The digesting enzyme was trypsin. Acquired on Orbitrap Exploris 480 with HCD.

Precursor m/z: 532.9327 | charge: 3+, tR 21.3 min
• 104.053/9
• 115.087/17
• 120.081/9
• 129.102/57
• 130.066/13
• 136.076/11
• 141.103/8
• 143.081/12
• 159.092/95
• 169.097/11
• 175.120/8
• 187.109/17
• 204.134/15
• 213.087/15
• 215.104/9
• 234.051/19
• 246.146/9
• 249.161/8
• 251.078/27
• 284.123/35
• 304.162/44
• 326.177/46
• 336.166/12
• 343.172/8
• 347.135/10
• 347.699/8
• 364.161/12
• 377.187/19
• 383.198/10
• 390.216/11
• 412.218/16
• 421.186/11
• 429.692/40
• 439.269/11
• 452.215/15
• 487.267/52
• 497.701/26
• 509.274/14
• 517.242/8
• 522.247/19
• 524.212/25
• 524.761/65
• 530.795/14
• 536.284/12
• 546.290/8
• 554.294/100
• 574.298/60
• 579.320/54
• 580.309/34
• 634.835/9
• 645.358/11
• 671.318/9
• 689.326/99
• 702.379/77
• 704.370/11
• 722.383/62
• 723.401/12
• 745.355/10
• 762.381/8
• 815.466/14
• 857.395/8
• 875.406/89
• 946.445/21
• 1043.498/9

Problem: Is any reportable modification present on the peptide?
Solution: None.

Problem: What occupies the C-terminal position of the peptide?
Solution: The residue is lysine (K).

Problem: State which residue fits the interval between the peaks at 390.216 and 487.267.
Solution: That is a gap of 97.051, so it matches proline (P) (residue mass 97.053).

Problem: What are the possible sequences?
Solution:
  AAKPGEPAWDSPWGK (very strong)

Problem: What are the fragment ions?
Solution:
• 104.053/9 n/a
• 115.087/17 a2+
• 120.081/9 n/a
• 129.102/57 y1-H2O+
• 130.066/13 n/a
• 136.076/11 n/a
• 141.103/8 internal PA-CO
• 143.081/12 b2+
• 159.092/95 immonium W
• 169.097/11 internal PA
• 175.120/8 n/a
• 187.109/17 y2-NH3+
• 204.134/15 y2+
• 213.087/15 n/a
• 215.104/9 n/a
• 234.051/19 n/a
• 246.146/9 n/a
• 249.161/8 n/a
• 251.078/27 n/a
• 284.123/35 internal PGE
• 304.162/44 n/a
• 326.177/46 b7++
• 336.166/12 y6-H2O++
• 343.172/8 n/a
• 347.135/10 n/a
• 347.699/8 n/a
• 364.161/12 n/a
• 377.187/19 n/a
• 383.198/10 n/a
• 390.216/11 y3+
• 412.218/16 internal KPGE
• 421.186/11 n/a
• 429.692/40 y7-NH3++
• 439.269/11 n/a
• 452.215/15 internal PGEPA
• 487.267/52 y4+
• 497.701/26 n/a
• 509.274/14 n/a
• 517.242/8 n/a
• 522.247/19 y9++
• 524.212/25 n/a
• 524.761/65 n/a
• 530.795/14 n/a
• 536.284/12 b6-H2O+
• 546.290/8 n/a
• 554.294/100 b6+
• 574.298/60 y5+
• 579.320/54 n/a
• 580.309/34 n/a
• 634.835/9 n/a
• 645.358/11 n/a
• 671.318/9 y6-H2O+
• 689.326/99 y6+
• 702.379/77 n/a
• 704.370/11 b8-H2O+
• 722.383/62 b8+
• 723.401/12 n/a
• 745.355/10 n/a
• 762.381/8 n/a
• 815.466/14 n/a
• 857.395/8 y7-H2O+
• 875.406/89 y7+
• 946.445/21 y8+
• 1043.498/9 y9+

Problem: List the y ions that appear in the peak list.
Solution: y2, y3, y4, y5, y6, y7, y8 and y9.